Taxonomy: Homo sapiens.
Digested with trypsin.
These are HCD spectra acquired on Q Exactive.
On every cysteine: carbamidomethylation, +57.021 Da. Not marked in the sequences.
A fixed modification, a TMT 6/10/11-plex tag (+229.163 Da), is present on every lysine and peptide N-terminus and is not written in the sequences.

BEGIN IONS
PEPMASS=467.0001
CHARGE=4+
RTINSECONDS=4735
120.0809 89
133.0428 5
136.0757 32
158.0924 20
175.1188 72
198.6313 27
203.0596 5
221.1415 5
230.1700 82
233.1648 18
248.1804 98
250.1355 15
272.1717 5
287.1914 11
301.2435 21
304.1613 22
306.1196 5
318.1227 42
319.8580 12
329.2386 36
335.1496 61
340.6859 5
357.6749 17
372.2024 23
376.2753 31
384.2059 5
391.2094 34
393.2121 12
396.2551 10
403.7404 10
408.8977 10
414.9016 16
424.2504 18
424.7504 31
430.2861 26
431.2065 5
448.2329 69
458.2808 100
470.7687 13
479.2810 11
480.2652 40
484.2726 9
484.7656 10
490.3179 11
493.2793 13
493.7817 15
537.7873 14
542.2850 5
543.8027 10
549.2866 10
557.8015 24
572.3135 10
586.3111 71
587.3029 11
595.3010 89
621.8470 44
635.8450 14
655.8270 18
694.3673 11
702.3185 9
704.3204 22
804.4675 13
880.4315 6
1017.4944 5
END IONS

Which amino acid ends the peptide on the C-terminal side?
Arginine, symbol R.

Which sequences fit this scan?
VEPHRHEGVFICR (high, 99%)

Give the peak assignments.
120.0809 [immonium F] | 133.0428 [immonium C(cam)] | 158.0924 [y1-NH3] | 175.1188 [y1] | 230.1700 [tag ion] | 301.2435 [a1] | 318.1227 [y2-NH3] | 329.2386 [b1] | 335.1496 [y2] | 372.2024 [b7+++] | 391.2094 [b8+++] | 424.7504 [b5++] | 430.2861 [a2] | 431.2065 [y3-NH3] | 448.2329 [y3] | 458.2808 [b2] | 484.2726 [b6-H2O++] | 484.7656 [b6-NH3++] | 493.2793 [b6++] | 493.7817 [b6++ isotope] | 549.2866 [b7-NH3++] | 557.8015 [b7++] | 586.3111 [b8++] | 587.3029 [y9++] | 595.3010 [y4] | 635.8450 [b9++] | 655.8270 [y10++] | 694.3673 [y5] | 880.4315 [y7] | 1017.4944 [y8]

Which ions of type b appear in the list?
b1, b2, b5, b6, b7, b8 and b9.

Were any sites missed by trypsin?
1: after R5.

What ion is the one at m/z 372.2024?
The peak at m/z 372.2024 belongs to b7+++, i.e. the first 7 residues (VEPHRHE), charge 3+.